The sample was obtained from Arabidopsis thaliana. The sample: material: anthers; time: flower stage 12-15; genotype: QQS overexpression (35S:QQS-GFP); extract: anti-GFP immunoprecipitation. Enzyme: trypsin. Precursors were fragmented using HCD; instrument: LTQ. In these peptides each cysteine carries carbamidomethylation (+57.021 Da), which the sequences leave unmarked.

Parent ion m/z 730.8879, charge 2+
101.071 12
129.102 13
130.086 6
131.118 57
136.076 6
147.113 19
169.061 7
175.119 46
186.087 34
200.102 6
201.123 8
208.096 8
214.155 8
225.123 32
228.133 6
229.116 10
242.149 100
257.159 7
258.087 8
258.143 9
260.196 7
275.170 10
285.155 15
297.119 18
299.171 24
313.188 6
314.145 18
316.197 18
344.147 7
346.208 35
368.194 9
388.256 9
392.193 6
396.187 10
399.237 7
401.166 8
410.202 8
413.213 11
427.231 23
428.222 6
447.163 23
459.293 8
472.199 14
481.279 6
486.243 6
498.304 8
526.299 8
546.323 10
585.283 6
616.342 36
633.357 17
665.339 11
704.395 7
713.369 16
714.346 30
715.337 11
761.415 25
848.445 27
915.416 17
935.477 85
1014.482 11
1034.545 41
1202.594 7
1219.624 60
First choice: LQGQVSSGASSIAQK (99%)
Elemental formula: C60H105N19O23; Calculated mass: 1459.7631 Da; Explained intensity: 64%; Cleavages seen: 13 of 14; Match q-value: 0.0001; Neutral mass: 1459.761 Da
Ions assigned:
101.071 12 immonium Q
129.102 13 y1-H2O
130.086 6 y1-NH3
131.118 57 ?
136.076 6 ?
147.113 19 y1
169.061 7 ?
175.119 46 ?
186.087 34 internal QG
200.102 6 internal AQ
201.123 8 internal SI
208.096 8 ?
214.155 8 a2
225.123 32 b2-NH3
228.133 6 internal QV
229.116 10 ?
242.149 100 b2
257.159 7 y2-H2O
258.087 8 ?
258.143 9 y2-NH3
260.196 7 ?
275.170 10 y2
285.155 15 internal GQV
297.119 18 ?
299.171 24 b3
313.188 6 internal IAQ
314.145 18 internal QGQ
316.197 18 ?
344.147 7 ?
346.208 35 y3
368.194 9 ?
388.256 9 ?
392.193 6 ?
396.187 10 ?
399.237 7 a4
401.166 8 ?
410.202 8 b4-NH3
413.213 11 internal QGQV
427.231 23 b4
428.222 6 ?
447.163 23 ?
459.293 8 y4
472.199 14 ?
481.279 6 ?
486.243 6 ?
498.304 8 a5
526.299 8 b5
546.323 10 y5
585.283 6 ?
616.342 36 ?
633.357 17 y6
665.339 11 y14-H2O++
704.395 7 y7
713.369 16 ?
714.346 30 ?
715.337 11 ?
761.415 25 y8
848.445 27 y9
915.416 17 ?
935.477 85 y10
1014.482 11 ?
1034.545 41 y11
1202.594 7 y13-NH3
1219.624 60 y13